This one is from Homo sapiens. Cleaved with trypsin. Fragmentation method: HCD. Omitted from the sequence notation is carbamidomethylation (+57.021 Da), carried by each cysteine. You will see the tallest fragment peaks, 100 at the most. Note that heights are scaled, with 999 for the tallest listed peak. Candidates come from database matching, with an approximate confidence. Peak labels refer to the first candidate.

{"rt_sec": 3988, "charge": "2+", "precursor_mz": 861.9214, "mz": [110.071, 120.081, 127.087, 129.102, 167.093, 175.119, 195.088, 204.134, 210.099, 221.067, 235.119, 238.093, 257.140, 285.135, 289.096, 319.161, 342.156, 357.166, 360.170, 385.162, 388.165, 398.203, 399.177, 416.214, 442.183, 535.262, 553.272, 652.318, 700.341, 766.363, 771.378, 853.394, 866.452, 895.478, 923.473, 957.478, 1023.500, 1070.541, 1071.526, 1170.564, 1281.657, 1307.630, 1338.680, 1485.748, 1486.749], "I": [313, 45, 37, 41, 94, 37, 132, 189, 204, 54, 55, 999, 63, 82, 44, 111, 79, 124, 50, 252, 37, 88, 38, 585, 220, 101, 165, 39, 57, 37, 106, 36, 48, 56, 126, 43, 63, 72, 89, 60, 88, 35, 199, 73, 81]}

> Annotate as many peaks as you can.
204.13 y2+ +GK, 319.16 y3+ +D, 416.21 y4+ +P, 553.27 y5+ +H, 700.34 y6+ +F, 771.38 y7+ +A, 957.48 y9+ +SV, 1071.53 y10+ +N, 1281.66 y12+ +PI, 1338.68 y13+ +G, 1485.75 y14+ +F, 238.09 b2+ +[Carbamyl]-GH, 385.16 b3+ +F, 442.18 b4+ +G, 652.32 b6+ +PI, 766.36 b7+ +N, 853.39 b8+ +S, 1023.50 b10+ +VA, 1170.56 b11+ +F, 1307.63 b12+ +H, 129.10 y1-H2O+, 398.20 y4-H2O+, 535.26 y5-H2O+, 210.10 a2+, 357.17 a3+, 235.12 internal-HP, 257.14 internal-HF-CO, 285.14 internal-HF, 342.16 internal-HFG, 110.07 imm(H), 120.08 imm(F), 1486.75 y14+ isotope

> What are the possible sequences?
[Carbamyl]-GHFGPINSVAFHPDGK 99%

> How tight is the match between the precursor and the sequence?
A theoretical m/z of 861.9210 puts the error at +0.5 ppm.

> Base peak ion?
The peak at m/z 238.093 is the ion b2+, which here means the first 2 residues (GH), charge 1+.